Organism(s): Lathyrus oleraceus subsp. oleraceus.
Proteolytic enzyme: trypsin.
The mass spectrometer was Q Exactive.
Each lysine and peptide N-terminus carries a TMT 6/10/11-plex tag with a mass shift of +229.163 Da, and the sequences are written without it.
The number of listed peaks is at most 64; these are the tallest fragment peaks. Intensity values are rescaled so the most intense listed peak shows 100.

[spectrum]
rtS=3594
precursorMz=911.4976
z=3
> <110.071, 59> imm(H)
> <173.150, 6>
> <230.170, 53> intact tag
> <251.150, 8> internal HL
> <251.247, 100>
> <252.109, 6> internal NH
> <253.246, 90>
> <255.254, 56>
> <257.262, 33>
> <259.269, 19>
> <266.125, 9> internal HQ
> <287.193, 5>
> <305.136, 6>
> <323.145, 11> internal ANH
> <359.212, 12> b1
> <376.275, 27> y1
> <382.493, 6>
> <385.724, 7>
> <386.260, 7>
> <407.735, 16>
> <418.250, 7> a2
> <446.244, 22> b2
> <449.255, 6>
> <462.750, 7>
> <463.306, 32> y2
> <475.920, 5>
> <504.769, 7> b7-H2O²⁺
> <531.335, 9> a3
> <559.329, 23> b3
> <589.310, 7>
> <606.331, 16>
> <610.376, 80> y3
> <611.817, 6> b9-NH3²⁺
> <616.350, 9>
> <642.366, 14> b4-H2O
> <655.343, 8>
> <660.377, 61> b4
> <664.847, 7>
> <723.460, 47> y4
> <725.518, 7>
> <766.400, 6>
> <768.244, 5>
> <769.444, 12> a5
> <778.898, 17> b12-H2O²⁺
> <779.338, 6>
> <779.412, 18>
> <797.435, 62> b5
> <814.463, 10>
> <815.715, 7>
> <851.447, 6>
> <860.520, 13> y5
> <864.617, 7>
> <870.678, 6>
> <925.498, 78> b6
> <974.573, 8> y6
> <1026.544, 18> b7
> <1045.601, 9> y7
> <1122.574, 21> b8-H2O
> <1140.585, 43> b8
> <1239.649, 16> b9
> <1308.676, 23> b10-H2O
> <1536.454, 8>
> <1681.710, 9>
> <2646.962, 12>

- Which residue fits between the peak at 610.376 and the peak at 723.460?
  The gap comes to 113.084. The residue that fits is leucine or isoleucine (L/I), residue mass 113.084.

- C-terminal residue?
  Lysine (K)

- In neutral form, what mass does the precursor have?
  2731.471 Da, calculated as (m/z − 1.00728) × 3.

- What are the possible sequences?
  ESITHQTNVSFTIANHLFSK, 99%

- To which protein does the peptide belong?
  Serpin domain-containing protein (KIW84_051541, A0A9D4WMC9, Pisum sativum), residues 5 to 24.

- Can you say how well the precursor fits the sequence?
  The expected m/z is 911.4972, making the error +0.4 ppm.

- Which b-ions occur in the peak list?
  b1, b2, b3, b4, b5, b6, b7, b8 and b9.